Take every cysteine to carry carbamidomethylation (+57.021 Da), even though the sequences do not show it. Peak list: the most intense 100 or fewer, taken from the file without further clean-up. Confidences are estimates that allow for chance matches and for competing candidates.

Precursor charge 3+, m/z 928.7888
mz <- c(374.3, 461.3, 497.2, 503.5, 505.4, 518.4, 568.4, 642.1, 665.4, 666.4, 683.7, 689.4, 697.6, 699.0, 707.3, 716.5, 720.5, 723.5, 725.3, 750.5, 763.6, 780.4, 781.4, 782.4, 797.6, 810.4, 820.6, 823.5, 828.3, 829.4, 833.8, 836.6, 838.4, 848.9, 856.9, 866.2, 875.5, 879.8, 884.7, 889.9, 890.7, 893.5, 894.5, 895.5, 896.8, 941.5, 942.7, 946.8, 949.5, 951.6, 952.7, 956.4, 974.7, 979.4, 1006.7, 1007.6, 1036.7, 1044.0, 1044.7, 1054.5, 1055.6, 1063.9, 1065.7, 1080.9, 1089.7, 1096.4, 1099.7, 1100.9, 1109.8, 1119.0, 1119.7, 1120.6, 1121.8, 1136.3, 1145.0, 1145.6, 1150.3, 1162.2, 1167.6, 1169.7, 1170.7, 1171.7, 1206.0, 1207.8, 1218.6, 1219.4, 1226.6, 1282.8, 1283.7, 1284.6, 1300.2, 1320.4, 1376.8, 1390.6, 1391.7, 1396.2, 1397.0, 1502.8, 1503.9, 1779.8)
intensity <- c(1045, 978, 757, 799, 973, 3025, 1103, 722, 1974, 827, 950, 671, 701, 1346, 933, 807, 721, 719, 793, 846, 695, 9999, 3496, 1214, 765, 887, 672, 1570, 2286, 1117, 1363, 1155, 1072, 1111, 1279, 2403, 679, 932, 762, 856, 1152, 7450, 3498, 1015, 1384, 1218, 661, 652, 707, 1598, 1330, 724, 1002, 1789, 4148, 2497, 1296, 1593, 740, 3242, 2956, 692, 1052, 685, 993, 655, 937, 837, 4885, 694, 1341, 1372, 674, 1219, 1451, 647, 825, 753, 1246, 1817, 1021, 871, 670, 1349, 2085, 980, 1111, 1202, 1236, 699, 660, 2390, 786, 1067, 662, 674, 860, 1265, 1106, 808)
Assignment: ADYFAMELLDGYLYLLLDM(ox)GSGGIK, probability 99%
PTMs: oxidation on M19
Elemental formula: C128H194N26O39S2
Precursor error: +0.3 ppm
Matched intensity: 49%
Bonds covered: 16 of 24
Annotated peaks: y4 (374.3); y5 (461.3); y6 (518.4); y7 (665.4); y8 (780.4); y9 (893.5); y10 (1006.7); y11 (1119.7); y12 (1282.8); y12++ (642.1); y16++ (866.2); y18++ (979.4); y21++ (1145.0); b4 (497.2); b5 (568.4); b7 (828.3); b8 (941.5); b9 (1054.5); b10 (1169.7); b11 (1226.6); b13 (1502.8); b15++ (889.9); b16++ (946.8); y9-H2O (875.5); y13-H2O++ (689.4); b7-H2O (810.4); b9-H2O (1036.7); y7 iso1 (666.4); y8 iso1 (781.4); b7 iso1 (829.4); y9 iso1 (894.5); y10 iso1 (1007.6); b10 iso1 (1170.7); b13 iso1 (1503.9)

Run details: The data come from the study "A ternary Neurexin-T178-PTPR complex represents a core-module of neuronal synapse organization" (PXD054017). The study's record names Mus musculus and Rattus norvegicus. Recorded for this sample: material: brain membrane fraction; treatment: affinity purification with anti-NRX1-3; method: Orbitrap Elite, CID top10. Proteins were subjected to digestion with trypsin. Fragmentation method: CID. Expect fragment mass errors of up to 0.5 m/z.